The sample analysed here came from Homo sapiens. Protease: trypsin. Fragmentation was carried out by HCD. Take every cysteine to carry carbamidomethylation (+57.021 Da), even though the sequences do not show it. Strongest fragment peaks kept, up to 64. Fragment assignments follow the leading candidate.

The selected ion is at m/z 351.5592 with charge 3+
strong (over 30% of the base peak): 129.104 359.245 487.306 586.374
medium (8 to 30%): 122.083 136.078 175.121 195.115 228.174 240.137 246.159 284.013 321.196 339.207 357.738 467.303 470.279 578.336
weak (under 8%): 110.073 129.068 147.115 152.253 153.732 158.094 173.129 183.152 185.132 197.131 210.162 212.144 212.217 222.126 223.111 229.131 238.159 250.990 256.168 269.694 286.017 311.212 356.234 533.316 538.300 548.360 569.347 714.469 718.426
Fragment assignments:
175.121,y1
246.159,y2
359.245,y3
487.306,y4
586.374,y5
714.469,y6
357.738,y6++
240.137,b2
339.207,b3
467.303,b4
158.094,y1-NH3
229.131,y2-NH3
470.279,y4-NH3
569.347,y5-NH3
222.126,b2-H2O
223.111,b2-NH3
321.196,b3-H2O
548.360,b5-H2O
212.144,a2
311.212,a3
185.132,int. LA
228.174,int. KV
356.234,int. KVQ
Best match: [-17.0265]-QKVKVQLAR
Match confidence: 0.99
Mods: cyclisation to pyroglutamate on the N-terminus
Formula: C47H85N15O12
Theoretical neutral mass: 1051.6502 Da
Protein match: Transcription factor E2F8 (E2F8, A0AVK6)
Location: 457-465
Order not shown by the fragments: Q1-K2